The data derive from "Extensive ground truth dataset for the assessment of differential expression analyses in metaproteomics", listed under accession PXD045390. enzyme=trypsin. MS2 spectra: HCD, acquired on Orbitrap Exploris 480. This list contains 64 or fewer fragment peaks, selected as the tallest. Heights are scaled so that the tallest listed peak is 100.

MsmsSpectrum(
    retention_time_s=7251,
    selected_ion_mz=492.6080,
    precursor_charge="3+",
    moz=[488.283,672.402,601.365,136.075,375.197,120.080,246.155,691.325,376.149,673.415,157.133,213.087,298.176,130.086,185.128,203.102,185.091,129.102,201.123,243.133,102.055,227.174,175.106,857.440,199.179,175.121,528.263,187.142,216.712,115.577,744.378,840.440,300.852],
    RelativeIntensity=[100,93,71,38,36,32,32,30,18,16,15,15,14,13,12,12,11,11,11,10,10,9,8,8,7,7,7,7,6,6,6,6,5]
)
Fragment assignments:
  102.055 imm. E
  136.075 imm. Y
  157.133 int(LA-CO)
  175.106 a2
  175.121 y1
  185.091 b2-H2O
  185.128 int(LA)
  199.179 int(IL-CO)
  203.102 b2
  213.087 int(PD)
  227.174 int(IL)
  243.133 int(LE)
  246.155 y2
  298.176 b3-H2O
  375.197 y3
  376.149 int(PDY)
  488.283 y4
  528.263 b5
  601.365 y5
  672.402 y6
  691.325 b6
  857.440 b8-H2O
Ranked matches:
* TTLPDYLAILEAR (0.99)
Chemical formula: C67H110N16O21
Precursor mass error: -0.7 ppm
Explained intensity: 83%
Backbone bonds with an ion: 9 of 12
Measured neutral mass: 1474.802 Da
Order not shown by the fragments: L3-D5